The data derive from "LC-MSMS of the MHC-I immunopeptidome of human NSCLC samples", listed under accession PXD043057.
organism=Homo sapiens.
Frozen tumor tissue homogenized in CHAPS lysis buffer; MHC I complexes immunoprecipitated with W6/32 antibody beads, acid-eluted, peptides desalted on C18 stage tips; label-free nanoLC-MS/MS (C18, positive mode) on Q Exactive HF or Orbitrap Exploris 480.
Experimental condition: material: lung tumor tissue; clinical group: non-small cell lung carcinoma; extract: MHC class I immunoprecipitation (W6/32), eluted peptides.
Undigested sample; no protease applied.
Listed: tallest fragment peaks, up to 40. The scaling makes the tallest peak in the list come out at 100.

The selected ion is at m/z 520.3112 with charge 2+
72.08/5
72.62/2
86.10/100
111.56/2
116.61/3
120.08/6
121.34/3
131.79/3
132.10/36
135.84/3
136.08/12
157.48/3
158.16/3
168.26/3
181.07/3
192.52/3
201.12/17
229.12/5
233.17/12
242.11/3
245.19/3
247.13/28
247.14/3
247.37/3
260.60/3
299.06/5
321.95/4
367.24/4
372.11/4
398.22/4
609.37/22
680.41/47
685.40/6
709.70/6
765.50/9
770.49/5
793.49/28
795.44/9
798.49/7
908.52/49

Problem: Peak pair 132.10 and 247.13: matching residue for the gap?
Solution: Observed difference: 115.03. Matching residue: aspartate (D). Residue mass: 115.03.

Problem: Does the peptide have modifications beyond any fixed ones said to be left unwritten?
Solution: None to report.

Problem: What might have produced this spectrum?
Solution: {"LPRLEALDL": "99%"}

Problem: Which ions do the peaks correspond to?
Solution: 86.10 = imm(L/I), 132.10 = y1, 229.12 = y2-H2O, 247.13 = y2, 367.24 = b3, 609.37 = b5, 680.41 = b6, 765.50 = a7, 793.49 = b7, 908.52 = b8

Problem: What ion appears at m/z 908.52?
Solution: The ion b8 gives the peak at m/z 908.52; it corresponds to the first 8 residues (LPRLEALD), charge 1+.

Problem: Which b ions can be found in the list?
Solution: b3, b5, b6, b7 and b8.

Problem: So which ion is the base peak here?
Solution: m/z 86.10 represents imm(L/I), namely the immonium ion of leucine or isoleucine.

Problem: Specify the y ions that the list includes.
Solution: y1 and y2.